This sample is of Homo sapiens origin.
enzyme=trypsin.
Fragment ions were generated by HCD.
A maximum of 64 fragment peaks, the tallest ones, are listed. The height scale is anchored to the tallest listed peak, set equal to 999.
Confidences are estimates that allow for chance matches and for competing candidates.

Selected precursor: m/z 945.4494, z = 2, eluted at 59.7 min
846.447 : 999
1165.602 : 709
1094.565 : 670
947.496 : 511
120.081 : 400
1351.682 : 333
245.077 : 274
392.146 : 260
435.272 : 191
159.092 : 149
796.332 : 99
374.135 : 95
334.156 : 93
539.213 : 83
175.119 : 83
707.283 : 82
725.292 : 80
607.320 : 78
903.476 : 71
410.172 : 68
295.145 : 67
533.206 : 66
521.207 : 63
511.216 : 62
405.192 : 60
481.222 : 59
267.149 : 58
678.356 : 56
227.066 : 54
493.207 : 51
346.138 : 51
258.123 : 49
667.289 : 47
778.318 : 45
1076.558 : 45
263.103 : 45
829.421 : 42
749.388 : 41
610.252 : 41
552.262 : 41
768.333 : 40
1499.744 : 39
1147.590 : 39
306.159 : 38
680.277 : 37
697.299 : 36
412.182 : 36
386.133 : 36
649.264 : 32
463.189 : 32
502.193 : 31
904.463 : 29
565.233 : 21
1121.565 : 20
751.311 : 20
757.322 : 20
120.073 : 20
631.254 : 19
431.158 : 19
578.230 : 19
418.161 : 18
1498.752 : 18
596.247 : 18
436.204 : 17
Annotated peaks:
mz,ion
175.119,y1
435.272,y3
607.320,y5
678.356,y6
749.388,y7
846.447,y8
947.496,y9
1094.565,y10
1165.602,y11
1351.682,y12
1498.752,y13
245.077,b2
392.146,b3
539.213,b4
725.292,b5
796.332,b6
829.421,y8-NH3
1076.558,y10-H2O
1147.590,y11-H2O
227.066,b2-H2O
374.135,b3-H2O
521.207,b4-H2O
707.283,b5-H2O
778.318,b6-H2O
511.216,a4
697.299,a5
768.333,a6
258.123,int WA
263.103,int DF
267.149,int FF-CO
295.145,int FF
306.159,int FW-CO
334.156,int FW
405.192,int FWA
410.172,int DFF
412.182,int PAAGD
481.222,int FFW
552.262,int FFWA
596.247,int DFFW
120.081,imm F
159.092,imm W
Peptide matches:
#1 EDFFWAFTPAAGDFIR: 99%
Explained intensity: 89% | Bonds covered: 12 of 15 | Protein match: Alpha-1,3-mannosyl-glycoprotein 4-beta-N-acetylglucosaminyltransferase B (MGAT4B, Q9UQ53) | Location: 422-437 | Precursor neutral mass: 1888.884 Da